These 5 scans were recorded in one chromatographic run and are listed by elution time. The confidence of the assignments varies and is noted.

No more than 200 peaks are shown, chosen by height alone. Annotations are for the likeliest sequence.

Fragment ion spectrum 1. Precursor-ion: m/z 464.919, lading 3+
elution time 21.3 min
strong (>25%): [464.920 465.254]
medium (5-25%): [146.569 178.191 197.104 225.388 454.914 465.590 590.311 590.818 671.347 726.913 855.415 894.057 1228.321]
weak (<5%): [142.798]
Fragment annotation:
y7 671.35
y9 855.42
y12++ 590.31
b2-NH3 197.10
prec+++ 464.92
prec+++ isotope 465.25
prec+++ 2nd isotope 465.59
y12++ isotope 590.82
Hits:
  GRPARPSPSPTGGR | tentative, 60%
  other | tentative, 40%
Observed mass: 1391.735 Da

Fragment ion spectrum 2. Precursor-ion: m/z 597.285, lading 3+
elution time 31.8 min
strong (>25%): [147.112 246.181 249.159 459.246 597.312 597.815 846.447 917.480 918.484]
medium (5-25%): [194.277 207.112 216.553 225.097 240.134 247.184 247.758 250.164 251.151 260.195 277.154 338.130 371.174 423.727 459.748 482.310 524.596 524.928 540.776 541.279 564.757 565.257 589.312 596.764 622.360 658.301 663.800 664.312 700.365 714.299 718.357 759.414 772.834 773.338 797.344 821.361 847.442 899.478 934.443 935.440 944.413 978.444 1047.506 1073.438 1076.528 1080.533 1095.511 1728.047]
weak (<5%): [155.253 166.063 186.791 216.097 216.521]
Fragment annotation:
y1 147.11
y2 246.18
y5 589.31
y7 846.45
y7++ 423.73
y9 1076.53
y14+++ 524.60
b7 714.30
b10 1073.44
b14++ 772.83
b3-H2O 338.13
b8-H2O 797.34
y2 isotope 247.18
y14+++ isotope 524.93
b14++ isotope 773.34
Hits:
  MSHGGPFTEEKVEDVK | good, 90%
Calculated monoisotopic mass: 1788.8352 Da; Observed mass: 1788.833 Da

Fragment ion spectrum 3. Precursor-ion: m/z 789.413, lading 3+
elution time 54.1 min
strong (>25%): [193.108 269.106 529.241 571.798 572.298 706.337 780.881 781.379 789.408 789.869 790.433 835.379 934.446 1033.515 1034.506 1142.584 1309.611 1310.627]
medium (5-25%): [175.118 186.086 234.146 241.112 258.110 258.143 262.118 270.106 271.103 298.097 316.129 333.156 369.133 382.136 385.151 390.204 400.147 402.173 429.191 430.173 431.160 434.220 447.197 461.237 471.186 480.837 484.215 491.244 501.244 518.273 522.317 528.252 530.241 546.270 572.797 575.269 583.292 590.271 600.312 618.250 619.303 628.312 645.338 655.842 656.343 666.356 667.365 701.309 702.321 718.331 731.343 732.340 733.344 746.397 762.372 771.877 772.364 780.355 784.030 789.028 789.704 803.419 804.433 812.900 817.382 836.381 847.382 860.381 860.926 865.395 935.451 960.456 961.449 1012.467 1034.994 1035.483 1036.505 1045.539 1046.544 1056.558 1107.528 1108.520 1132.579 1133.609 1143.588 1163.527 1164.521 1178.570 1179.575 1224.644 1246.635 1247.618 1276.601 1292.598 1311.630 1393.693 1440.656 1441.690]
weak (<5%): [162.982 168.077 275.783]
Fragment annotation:
y1 175.12
y4 522.32
y6 746.40
y9 1045.54
y10 1142.58
y10++ 571.80
y12++ 655.84
b10 1056.56
b12 1224.64
prec+++ 789.41
y10++ isotope 572.30
y10++ 2nd isotope 572.80
y12++ isotope 656.34
y9 isotope 1046.54
y10 isotope 1143.59
Hits:
  AKSELTLTPDPAPPMAHSPLHR | good, 90%
Calculated monoisotopic mass: 2365.2212 Da; Observed mass: 2365.217 Da
Another precursor seems to contribute: HMMAFIEQEANEK (2+), giving b2 269.11, b3 400.15, y4 461.24, b4 471.19, b5 618.25, y6 718.33, y7 847.38, b7 860.38, y8 960.46, y9 1107.53, y10 1178.57, y11 1309.61, y12 1440.66

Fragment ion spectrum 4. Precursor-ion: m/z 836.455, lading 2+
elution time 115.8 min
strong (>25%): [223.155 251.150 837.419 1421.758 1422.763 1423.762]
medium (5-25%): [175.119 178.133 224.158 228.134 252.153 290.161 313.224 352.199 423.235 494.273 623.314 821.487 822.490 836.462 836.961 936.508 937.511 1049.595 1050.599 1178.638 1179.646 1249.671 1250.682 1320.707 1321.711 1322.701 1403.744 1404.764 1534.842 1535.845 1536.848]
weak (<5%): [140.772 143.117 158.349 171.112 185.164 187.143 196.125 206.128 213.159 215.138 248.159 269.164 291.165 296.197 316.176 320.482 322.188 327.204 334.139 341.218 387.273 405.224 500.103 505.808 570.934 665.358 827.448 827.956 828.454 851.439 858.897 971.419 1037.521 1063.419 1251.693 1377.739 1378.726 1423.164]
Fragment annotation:
y1 175.12
y3 387.27
y7 821.49
y8 936.51
y9 1049.60
y10 1178.64
y11 1249.67
y12 1320.71
y13 1421.76
y14 1534.84
b2 251.15
b3 352.20
b4 423.24
b5 494.27
b6 623.31
b8 851.44
y13-H2O 1403.74
b4-H2O 405.22
a2 223.16
prec-H2O++ 827.45
prec-NH3++ 827.96
int LV-CO 185.16
int IT-CO 187.14
int LV 213.16
int IT 215.14
a2 isotope 224.16
b2 isotope 252.15
y7 isotope 822.49
prec-NH3++ isotope 828.45
y8 isotope 937.51
y9 isotope 1050.60
y10 isotope 1179.65
y11 isotope 1250.68
y11 2nd isotope 1251.69
y12 isotope 1321.71
y13 isotope 1422.76
y13 2nd isotope 1423.76
y14 isotope 1535.85
y14 2nd isotope 1536.85
Hits:
  HITAAEIDTFVSLVR | firm, 99%
Calculated monoisotopic mass: 1670.8992 Da; Observed mass: 1670.895 Da

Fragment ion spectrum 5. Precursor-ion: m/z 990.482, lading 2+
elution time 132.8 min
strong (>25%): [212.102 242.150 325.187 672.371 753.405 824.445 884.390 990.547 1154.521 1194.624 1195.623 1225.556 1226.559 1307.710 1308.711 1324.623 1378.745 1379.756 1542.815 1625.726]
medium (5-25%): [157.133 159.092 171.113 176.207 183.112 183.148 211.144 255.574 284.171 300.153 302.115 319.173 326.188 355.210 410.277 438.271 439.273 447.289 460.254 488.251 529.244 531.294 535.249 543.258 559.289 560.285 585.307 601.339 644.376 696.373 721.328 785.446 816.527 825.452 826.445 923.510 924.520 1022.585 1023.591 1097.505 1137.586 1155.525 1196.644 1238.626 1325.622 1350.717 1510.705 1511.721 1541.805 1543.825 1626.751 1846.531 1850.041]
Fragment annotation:
y3 319.17
y5 535.25
y6 721.33
y7 884.39
y9 1097.51
y10 1154.52
y11 1225.56
y12 1324.62
y13 1510.71
y14 1625.73
b2 171.11
b3 242.15
b8 826.45
int AID 300.15
immonium W 159.09
y10 isotope 1155.53
y11 isotope 1226.56
y12 isotope 1325.62
y13 isotope 1511.72
Hits:
  GIAIDWVAGNVYWTDSGR | firm, 99%
Calculated monoisotopic mass: 1978.9537 Da; Observed mass: 1978.949 Da
Another precursor seems to contribute: IPNIYAIGDVVAGPMLAHK (2+), giving b2 211.14, y2 284.17, b3 325.19, y3 355.21, b4 438.27, b6 672.37, y7 753.41, y8 824.45, y9 923.51, y10 1022.59, y12 1194.62, y13 1307.71, y14 1378.75, y15 1541.81

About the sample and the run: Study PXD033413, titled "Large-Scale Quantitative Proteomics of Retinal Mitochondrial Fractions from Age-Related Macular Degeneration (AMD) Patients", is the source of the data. organism=Homo sapiens. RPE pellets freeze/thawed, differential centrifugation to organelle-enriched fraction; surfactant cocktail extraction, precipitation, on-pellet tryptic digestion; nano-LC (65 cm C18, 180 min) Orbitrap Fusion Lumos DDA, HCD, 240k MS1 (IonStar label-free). Conditions of this sample: material: retinal pigment epithelium, organelle-enriched fraction; clinical group: early AMD (Minnesota Grading System stage 2). Peptides were produced with trypsin as the protease. Acquisition was done on Orbitrap Fusion Lumos.